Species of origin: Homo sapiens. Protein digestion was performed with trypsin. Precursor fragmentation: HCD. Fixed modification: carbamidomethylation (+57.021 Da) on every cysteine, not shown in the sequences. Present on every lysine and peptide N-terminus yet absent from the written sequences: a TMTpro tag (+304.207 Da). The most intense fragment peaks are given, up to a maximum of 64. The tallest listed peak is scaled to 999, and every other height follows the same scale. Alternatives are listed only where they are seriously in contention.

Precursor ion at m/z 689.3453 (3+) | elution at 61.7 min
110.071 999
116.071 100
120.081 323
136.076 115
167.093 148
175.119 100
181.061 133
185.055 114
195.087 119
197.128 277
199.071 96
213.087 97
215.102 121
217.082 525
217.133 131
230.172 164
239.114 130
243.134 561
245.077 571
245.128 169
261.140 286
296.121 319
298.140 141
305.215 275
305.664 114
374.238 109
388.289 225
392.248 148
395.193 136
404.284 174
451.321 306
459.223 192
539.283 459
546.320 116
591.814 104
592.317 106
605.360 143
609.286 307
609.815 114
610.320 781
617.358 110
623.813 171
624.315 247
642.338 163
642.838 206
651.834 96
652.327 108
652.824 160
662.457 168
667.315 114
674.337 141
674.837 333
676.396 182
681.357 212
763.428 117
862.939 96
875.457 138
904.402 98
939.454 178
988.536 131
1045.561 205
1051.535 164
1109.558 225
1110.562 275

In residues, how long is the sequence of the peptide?
The peptide has 17 residues.

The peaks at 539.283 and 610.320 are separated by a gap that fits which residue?
Observed 71.037, residue mass 71.037, matched to alanine (A).

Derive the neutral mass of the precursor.
2065.014 Da, from (m/z − 1.00728) × 3.

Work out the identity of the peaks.
110.07 -> imm H | 120.08 -> imm F | 243.13 -> y2-H2O | 305.22 -> intact tag | 392.25 -> b1 | 459.22 -> PFVD internal | 539.28 -> b2 | 546.32 -> b3-CH4SO | 610.32 -> b3 | 617.36 -> b4-CH4SO | 623.81 -> b10^2+ | 624.32 -> b10^2+ M+1 | 674.34 -> b11^2+ | 681.36 -> b4 | 875.46 -> b7-CH4SO | 939.45 -> b7 | 988.54 -> b8-CH4SO | 1045.56 -> b9-CH4SO | 1109.56 -> b9 | 1110.56 -> b9 M+1

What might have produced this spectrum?
SM(+15.99)AASGNLGHTPFVDEL
Conf.: almost certain
Other possibilities: nothing close